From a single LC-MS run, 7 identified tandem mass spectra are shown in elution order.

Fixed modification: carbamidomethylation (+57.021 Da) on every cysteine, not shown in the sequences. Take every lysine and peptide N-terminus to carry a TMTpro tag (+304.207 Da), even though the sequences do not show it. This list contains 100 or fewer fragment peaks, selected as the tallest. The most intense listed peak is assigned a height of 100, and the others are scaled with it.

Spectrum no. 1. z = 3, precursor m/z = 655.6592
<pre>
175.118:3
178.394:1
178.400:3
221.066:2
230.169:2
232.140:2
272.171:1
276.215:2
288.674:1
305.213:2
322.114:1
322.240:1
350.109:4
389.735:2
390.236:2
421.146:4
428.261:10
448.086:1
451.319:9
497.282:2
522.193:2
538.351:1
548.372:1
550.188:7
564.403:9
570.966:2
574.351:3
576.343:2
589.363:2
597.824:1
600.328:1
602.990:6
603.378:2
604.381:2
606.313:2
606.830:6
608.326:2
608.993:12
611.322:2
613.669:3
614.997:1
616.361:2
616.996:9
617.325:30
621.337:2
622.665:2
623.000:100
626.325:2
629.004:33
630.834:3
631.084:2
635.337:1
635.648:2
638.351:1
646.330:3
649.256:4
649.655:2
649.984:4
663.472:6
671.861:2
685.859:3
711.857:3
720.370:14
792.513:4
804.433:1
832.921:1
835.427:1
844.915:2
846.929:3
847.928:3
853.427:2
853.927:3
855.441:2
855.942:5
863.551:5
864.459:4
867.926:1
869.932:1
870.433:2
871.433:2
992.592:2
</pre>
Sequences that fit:
1. RDNTFFRES[Phospho]PVGR - 99%
Assignments:
175.118: y1
232.140: y2
288.674: b2^2
305.213: tag ion
421.146: S[Phospho]PVG internal
428.261: y4
497.282: y5-H3PO4
576.343: b2
621.337: b7^2
623.000: precursor-H3PO4^3
626.325: y6-H3PO4
646.330: y11-H3PO4^2
649.655: precursor-H2O^3
649.984: precursor-NH3^3
685.859: b8^2
720.370: b9-H3PO4^2

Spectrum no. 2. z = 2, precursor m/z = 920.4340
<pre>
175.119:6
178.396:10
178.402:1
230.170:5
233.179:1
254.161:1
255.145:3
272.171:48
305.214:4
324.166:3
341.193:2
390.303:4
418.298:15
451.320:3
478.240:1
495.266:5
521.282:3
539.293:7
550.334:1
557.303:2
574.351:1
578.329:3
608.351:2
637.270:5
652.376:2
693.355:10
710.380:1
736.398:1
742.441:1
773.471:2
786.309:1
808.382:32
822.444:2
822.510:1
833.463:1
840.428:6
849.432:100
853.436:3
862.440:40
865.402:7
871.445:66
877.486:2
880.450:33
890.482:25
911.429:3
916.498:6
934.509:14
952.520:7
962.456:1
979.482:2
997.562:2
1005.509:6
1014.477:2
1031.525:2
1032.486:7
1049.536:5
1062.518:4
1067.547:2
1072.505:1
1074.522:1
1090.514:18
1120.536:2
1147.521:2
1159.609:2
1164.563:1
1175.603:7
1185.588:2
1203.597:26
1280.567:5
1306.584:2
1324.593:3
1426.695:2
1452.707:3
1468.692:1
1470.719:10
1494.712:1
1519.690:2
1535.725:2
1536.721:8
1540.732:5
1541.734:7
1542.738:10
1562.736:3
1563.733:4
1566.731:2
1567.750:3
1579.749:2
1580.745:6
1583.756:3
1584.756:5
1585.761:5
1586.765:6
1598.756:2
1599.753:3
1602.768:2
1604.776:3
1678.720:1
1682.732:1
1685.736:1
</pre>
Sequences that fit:
1. LCDDGPQLPTS[Phospho]PR - 98%
Assignments:
175.119: y1
254.161: y2-H2O
255.145: y2-NH3
272.171: y2
305.214: tag ion
341.193: y3-H3PO4
390.303: a1
418.298: b1
539.293: y5-H3PO4
550.334: a2
578.329: b2
637.270: y5
652.376: y6-H3PO4
693.355: b3
808.382: b4
865.402: b5
871.445: precursor-H3PO4^2
877.486: y8-H3PO4
911.429: precursor-H2O^2
934.509: y9-H3PO4
962.456: b6
1014.477: y9-H2O
1032.486: y9
1049.536: y10-H3PO4
1062.518: a7
1072.505: b7-H2O
1090.514: b7
1147.521: y10
1164.563: y11-H3PO4
1175.603: a8
1185.588: b8-H2O
1203.597: b8
1324.593: y12-H3PO4
1470.719: b11-H3PO4

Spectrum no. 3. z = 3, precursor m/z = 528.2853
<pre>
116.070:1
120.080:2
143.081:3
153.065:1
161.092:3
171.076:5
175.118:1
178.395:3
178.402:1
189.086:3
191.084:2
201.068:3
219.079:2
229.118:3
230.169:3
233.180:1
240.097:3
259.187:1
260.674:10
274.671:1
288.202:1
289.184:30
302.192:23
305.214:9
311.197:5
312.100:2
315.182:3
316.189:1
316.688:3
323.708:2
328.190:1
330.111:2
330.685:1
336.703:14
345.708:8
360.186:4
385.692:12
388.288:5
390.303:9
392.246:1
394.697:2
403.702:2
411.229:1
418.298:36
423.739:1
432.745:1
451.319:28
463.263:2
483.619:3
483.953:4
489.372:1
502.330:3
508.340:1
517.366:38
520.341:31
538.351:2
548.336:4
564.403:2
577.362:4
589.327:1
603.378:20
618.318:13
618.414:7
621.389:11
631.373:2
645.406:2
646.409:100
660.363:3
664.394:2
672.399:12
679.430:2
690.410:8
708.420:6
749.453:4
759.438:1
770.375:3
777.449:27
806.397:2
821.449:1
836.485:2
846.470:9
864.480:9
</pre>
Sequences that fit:
1. IVEMSTS[Phospho]K - 99%
Assignments:
161.092: ST-CO internal
171.076: ST-H2O internal
189.086: ST internal
191.084: MS-CO internal
201.068: MS-H2O internal
219.079: MS internal
229.118: VE internal
260.674: y2-H3PO4^2
305.214: tag ion
311.197: y3-H3PO4^2
360.186: y3^2
390.303: a1
394.697: y4-H2O^2
403.702: y4^2
418.298: b1
451.319: y1
489.372: a2
517.366: b2
520.341: y2-H3PO4
618.318: y2
618.414: a3
621.389: y3-H3PO4
646.409: b3
708.420: y4-H3PO4
749.453: a4
759.438: b4-H2O
777.449: b4
806.397: y4
836.485: a5
846.470: b5-H2O
864.480: b5

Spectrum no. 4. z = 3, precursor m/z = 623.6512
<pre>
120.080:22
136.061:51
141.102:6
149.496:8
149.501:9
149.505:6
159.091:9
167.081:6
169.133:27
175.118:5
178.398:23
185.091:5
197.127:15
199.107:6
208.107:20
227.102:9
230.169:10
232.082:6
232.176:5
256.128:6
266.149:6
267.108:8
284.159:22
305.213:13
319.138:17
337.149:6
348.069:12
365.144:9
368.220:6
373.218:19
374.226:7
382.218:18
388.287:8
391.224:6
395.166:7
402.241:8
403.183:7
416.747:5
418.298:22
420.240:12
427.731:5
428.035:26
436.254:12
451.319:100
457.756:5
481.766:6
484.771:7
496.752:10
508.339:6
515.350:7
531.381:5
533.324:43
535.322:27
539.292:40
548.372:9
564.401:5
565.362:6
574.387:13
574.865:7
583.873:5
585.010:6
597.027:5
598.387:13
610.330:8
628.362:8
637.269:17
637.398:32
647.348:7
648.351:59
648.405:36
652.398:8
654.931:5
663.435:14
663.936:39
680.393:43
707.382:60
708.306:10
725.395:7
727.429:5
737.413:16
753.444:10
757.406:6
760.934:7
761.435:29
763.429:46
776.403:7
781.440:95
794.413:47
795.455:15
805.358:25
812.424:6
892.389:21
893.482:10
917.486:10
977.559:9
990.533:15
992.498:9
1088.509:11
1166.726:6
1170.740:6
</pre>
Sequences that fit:
1. IDFTPVSPAPS[Phospho]PTR - 98%
Assignments:
120.080: imm. F
175.118: y1
256.128: SPA internal
266.149: PAP internal
284.159: PVS internal
305.213: tag ion
319.138: y5^2
373.218: y3
403.183: y7^2
418.298: b1
533.324: b2
539.292: y5-H3PO4
610.330: y6-H3PO4
637.269: y5
652.398: a3
680.393: b3
707.382: y7-H3PO4
708.306: y6
753.444: a4
763.429: b4-H2O
781.440: b4
794.413: y8-H3PO4
805.358: y7
892.389: y8
893.482: y9-H3PO4
977.559: b6
990.533: y10-H3PO4
1088.509: y10

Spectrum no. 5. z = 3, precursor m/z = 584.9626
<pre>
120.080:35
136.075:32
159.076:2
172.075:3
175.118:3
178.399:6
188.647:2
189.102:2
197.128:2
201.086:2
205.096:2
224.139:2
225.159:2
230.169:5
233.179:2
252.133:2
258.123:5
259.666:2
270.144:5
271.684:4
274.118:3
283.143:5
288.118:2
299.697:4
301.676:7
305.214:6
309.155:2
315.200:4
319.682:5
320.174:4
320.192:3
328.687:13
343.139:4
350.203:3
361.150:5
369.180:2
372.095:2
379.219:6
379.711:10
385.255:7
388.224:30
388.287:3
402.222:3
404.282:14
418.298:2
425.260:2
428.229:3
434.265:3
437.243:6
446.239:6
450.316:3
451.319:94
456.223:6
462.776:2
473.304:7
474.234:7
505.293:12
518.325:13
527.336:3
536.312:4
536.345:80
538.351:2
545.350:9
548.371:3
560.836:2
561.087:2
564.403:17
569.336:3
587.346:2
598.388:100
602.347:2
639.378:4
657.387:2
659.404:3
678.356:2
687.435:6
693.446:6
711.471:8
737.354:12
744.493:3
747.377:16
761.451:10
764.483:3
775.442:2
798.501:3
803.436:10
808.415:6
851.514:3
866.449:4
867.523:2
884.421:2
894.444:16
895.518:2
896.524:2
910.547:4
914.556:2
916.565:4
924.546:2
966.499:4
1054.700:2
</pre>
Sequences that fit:
1. VNCS[Phospho]FYFK - 99%
Assignments:
120.080: imm. F
136.075: imm. Y
299.697: y2^2
305.214: tag ion
404.282: b1
451.319: y1
518.325: b2
598.388: y2
678.356: b3
747.377: b4-H3PO4
761.451: y3
894.444: b5-H3PO4

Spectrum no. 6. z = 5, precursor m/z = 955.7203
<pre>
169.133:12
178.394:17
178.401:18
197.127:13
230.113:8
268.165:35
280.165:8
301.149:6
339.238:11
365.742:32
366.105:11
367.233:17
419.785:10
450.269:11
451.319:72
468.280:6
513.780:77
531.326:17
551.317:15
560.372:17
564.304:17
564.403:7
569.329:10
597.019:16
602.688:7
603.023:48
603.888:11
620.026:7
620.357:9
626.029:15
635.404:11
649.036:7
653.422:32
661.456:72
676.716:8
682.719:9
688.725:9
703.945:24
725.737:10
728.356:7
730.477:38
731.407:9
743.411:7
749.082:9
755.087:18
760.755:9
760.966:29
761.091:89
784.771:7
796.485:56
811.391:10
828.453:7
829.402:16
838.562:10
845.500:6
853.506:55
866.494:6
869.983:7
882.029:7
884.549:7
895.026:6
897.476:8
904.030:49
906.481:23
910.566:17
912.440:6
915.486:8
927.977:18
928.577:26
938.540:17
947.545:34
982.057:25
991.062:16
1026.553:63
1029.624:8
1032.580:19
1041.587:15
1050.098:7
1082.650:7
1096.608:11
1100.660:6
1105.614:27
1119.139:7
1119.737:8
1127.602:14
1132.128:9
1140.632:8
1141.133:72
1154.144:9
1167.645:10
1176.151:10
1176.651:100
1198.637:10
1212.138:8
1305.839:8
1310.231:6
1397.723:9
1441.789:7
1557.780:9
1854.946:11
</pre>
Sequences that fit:
1. TKPLASVTNANTSSTQAAPVAVTTPTVSSGQATPTS[Phospho]PIK - 99%
Assignments:
169.133: PV-CO internal
197.127: PV internal
230.113: TQ internal
268.165: APV internal
301.149: TQA internal
365.742: y4-H3PO4^2
366.105: PTS[Phospho] internal
367.233: PVAV internal
419.785: b2^2
451.319: y1
468.280: PLASV internal
513.780: y6^2
560.372: b5^2
564.304: y7^2
564.403: y2
569.329: PLASVT internal
603.888: b6^2
653.422: b7^2
661.456: y3
703.945: b8^2
730.477: y4-H3PO4
760.966: b9^2
796.485: b10^2
828.453: y4
838.562: b2
853.506: b11^2
895.026: b12-H2O^2
904.030: b12^2
927.977: y15^2
928.577: y6-H3PO4
938.540: b13-H2O^2
947.545: b13^2
982.057: b14-H2O^2
991.062: b14^2
1026.553: y6
1029.624: y7-H3PO4
1032.580: b15-H2O^2
1041.587: b15^2
1096.608: b16-H2O^2
1100.660: y8-H3PO4
1105.614: b16^2
1119.737: b5
1127.602: y7
1132.128: b17-H2O^2
1141.133: b17^2
1167.645: b18-H2O^2
1176.651: b18^2
1198.637: y8
1212.138: y21^2
1305.839: b7
1310.231: b21^2
1397.723: y25^2
1557.780: y12
1854.946: y15

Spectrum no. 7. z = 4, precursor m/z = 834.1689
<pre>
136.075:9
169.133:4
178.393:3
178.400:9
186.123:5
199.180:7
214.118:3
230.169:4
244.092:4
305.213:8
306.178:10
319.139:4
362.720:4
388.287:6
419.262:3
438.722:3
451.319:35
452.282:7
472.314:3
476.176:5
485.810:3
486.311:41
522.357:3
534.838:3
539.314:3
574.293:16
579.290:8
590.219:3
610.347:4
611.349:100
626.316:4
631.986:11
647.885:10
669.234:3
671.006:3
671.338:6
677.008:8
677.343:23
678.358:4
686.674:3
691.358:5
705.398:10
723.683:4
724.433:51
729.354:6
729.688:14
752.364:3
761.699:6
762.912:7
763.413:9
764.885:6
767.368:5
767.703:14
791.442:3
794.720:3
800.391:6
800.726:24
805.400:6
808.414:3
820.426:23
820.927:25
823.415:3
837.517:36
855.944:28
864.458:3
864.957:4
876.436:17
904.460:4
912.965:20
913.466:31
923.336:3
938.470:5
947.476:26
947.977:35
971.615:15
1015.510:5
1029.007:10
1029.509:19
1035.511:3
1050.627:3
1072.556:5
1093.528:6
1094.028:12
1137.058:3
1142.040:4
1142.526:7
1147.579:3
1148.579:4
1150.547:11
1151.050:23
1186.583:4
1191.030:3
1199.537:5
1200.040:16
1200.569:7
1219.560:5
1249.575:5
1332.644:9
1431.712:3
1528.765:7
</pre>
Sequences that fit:
1. FSKPPEDDDANS[Phospho]YENVLICK - 99%
Assignments:
136.075: imm. Y
186.123: NV-CO internal
214.118: NV internal
244.092: EN internal
305.213: tag ion
306.178: y2^2
362.720: y3^2
419.262: y4^2
451.319: y1
452.282: b1
486.311: b3^2
534.838: b4^2
539.314: b2
611.349: y2
647.885: b6^2
669.234: PPEDDD internal
705.398: b7^2
724.433: y3
762.912: b8^2
763.413: b8^2 isotope
820.426: b9^2
820.927: b9^2 isotope
837.517: y4
855.944: b10^2
912.965: b11^2
913.466: b11^2 isotope
947.476: b12-H3PO4^2
947.977: b12-H3PO4^2 isotope
971.615: b3
1029.007: b13-H3PO4^2
1029.509: b13-H3PO4^2 isotope
1050.627: y6
1093.528: b14-H3PO4^2
1094.028: b14-H3PO4^2 isotope
1142.526: b14^2
1150.547: b15-H3PO4^2
1151.050: b15-H3PO4^2 isotope
1191.030: b15-NH3^2
1199.537: b15^2

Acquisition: The sample originates from Homo sapiens. The study examines the dependency of acute leukemia cells on noncanonical PI3Kγ signaling, including PAK1 as a substrate, and the effects of the PI3Kγ inhibitor eganelisib. These runs are two injections of one TMTpro-18plex multiplexed phosphopeptide-enriched sample, so the conditions are mixed within each run. Urea lysis, reduction/alkylation, LysC/trypsin digestion, TMTpro-18plex labelling, Fe-NTA phosphopeptide enrichment (mini-phos), StageTip desalting; nanoLC on Accucore C18 column, Orbitrap Fusion Lumos with FAIMSpro, high-resolution MS2. The sample: extract: phosphopeptide enrichment (Fe-NTA). The digesting enzyme was trypsin. Fragmentation by HCD; spectra measured on Orbitrap Fusion Lumos.